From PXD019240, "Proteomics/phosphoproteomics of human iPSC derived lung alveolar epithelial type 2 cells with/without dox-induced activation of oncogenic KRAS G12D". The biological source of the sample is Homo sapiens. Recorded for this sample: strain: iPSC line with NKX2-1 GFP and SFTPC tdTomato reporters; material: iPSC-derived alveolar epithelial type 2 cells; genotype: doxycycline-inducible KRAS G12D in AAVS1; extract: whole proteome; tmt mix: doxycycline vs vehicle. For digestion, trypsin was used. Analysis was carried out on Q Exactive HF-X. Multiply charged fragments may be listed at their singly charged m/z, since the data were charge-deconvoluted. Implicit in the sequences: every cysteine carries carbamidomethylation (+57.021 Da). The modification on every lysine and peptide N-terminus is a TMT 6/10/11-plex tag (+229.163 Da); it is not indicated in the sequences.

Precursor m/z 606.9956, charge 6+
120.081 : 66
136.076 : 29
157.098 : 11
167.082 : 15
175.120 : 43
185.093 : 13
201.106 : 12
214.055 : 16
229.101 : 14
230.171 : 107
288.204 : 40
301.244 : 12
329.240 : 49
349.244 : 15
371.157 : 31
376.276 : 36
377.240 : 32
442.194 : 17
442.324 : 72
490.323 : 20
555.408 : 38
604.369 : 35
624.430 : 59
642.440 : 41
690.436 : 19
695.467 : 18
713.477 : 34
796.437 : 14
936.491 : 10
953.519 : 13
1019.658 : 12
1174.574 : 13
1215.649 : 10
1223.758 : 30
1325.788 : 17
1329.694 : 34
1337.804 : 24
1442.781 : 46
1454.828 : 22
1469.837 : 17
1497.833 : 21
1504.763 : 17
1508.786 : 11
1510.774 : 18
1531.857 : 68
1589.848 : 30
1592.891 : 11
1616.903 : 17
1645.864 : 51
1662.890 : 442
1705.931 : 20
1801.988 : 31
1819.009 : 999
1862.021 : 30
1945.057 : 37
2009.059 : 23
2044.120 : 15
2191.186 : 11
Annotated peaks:
| m/z | ion |
|---|---|
| 120.081 | F immonium |
| 136.076 | Y immonium |
| 230.171 | cleaved tag |
| 301.244 | a1 |
| 329.240 | b1 |
| 371.157 | internal-PSAD |
| 376.276 | y1 |
| 442.194 | internal-PSADA |
| 442.324 | b2 |
| 555.408 | b3 |
| 624.430 | b4-H2O |
| 642.440 | b4 |
| 690.436 | y4 |
| 695.467 | b5-H2O |
| 713.477 | b5 |
| 1325.788 | y7 |
| 1454.828 | y8 |
| 1645.864 | y26-H2O 2+ |
| 1705.931 | y10 |
| 1862.021 | y12 |
| 1945.057 | y13-CH4SO |
| 2009.059 | y13 |
| 2044.120 | y14-CH4SO |
| 2191.186 | y15-CH4SO |
Assignment: VIISAPSADAPMFVM[Oxidation]GVNHEKYDNSLK
Estimated probability: 70%
Could also be: VIISAPSADAPM[Oxidation]FVMGVNHEKYDNSLK - 30%
The doubt is over which residue is modified.
Neutral mass: 3635.930 Da